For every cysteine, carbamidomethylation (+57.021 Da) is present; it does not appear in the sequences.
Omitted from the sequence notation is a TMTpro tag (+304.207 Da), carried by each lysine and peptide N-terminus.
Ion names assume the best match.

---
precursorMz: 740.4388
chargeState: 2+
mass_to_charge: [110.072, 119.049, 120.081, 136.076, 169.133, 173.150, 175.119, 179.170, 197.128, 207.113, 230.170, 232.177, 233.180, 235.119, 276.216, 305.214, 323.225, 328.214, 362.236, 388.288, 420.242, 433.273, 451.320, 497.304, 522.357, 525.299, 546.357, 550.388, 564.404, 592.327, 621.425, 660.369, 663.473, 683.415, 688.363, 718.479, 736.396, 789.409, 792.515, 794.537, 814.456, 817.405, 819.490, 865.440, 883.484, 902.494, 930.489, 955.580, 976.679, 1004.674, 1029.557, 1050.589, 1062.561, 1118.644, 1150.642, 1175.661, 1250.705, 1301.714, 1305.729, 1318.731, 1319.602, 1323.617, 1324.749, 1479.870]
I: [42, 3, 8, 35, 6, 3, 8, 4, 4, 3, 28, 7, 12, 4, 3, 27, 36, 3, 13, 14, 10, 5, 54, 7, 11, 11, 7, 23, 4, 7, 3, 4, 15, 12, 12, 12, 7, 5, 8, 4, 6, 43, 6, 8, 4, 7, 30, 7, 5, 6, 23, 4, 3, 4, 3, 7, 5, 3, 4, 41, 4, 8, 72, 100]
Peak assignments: 451.320 y1, 550.388 y2, 663.473 y3, 792.515 y4, 955.580 y5, 1118.644 y6, 362.236 b1, 525.299 b2, 688.363 b3, 817.405 b4, 930.489 b5, 1029.557 b6, 497.304 a2, 660.369 a3, 789.409 a4, 902.494 a5, 1479.870 precursor, 136.076 Y immonium, 305.214 whole tag
Interpretation: GYYEIVK, 0.99
Molecular formula: C58[13C]14H112N10[15N]4O18
Calculated mass: 1478.8630 Da
Share of listed intensity explained: 48%
Backbone bonds with an ion: 6 of 6
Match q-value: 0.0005
Protein match: Ankyrin repeat and SOCS box protein 2 (ASB2, A0A9F2R5N0)
Protein's organism: Python bivittatus
Precursor neutral mass: 1478.863 Da
Order taken from the database: none

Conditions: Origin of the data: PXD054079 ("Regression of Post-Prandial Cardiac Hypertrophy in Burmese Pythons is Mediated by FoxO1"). The sample is from Python bivittatus. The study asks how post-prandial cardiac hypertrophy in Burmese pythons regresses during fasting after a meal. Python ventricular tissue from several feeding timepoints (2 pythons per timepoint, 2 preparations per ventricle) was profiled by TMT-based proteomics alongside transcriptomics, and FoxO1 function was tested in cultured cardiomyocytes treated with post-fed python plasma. Conditions of this sample: material: heart ventricle tissue; mixed: pooled feeding timepoints (TMT multiplex). The protease used was trypsin. The peptides were measured on Q Exactive HF-X. These are deconvoluted peaks, so an ion of higher charge, the precursor included, can appear at its 1+ m/z.